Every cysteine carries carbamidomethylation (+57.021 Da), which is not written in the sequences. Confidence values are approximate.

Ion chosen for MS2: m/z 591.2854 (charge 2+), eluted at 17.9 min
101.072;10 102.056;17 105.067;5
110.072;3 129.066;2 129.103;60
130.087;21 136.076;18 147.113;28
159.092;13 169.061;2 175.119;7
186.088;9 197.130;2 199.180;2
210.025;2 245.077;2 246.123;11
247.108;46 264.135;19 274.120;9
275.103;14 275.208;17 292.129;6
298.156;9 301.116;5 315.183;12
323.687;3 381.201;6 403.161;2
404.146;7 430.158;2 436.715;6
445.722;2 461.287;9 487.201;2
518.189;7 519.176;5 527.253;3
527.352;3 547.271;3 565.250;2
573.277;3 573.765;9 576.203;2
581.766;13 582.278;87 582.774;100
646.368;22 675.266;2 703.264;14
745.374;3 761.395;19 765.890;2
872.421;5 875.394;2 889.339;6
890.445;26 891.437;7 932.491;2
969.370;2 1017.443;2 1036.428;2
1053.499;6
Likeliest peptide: QYEDGQWKK (99%)
Monoisotopic mass: 1180.5513 Da; Precursor error: +4.2 ppm; Source protein: Myosin phosphatase Rho-interacting protein (MPRIP, Q6WCQ1); Protein positions: 397-405; Protein's organism: Homo sapiens; Stretches of unproven order: G5-Q6
Fragment matches: p-NH3²⁺ at 582.77, p-H2O²⁺ at 582.28, y1-H2O at 129.10, y1 at 147.11, y7 at 890.45, y5 at 646.37, y1-NH3 at 130.09, y6 at 761.40, a2 at 264.14, immonium Y at 136.08, y2 at 275.21, immonium E at 102.06, b2-NH3 at 275.10, b6-H2O at 703.26, immonium W at 159.09, internal-WK at 315.18, a1 at 101.07, b2-H2O at 274.12, y3 at 461.29, internal-GQ at 186.09, b3-NH3 at 404.15, b4-H2O at 518.19, y7-H2O²⁺ at 436.72, y6²⁺ at 381.20, b2 at 292.13, y8 at 1053.50, y7-H2O at 872.42, b4-NH3 at 519.18, internal-DGQ at 301.12, y8²⁺ at 527.25, y5²⁺ at 323.69, y7²⁺ at 445.72, internal-ED at 245.08, b8-H2O at 1017.44, b3-H2O at 403.16, internal-EDGQ at 430.16

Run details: The specimen is from Homo sapiens. Sample details: strain: HUVEC; material: endothelial cell lysate immunoprecipitate; treatment: VEGF; time: 60 min; extract: control IP (mouse IgG); method: nanoLC-MS/MS Q Exactive, label-free DDA. Digestion of the proteins employed trypsin. Frag. method: HCD.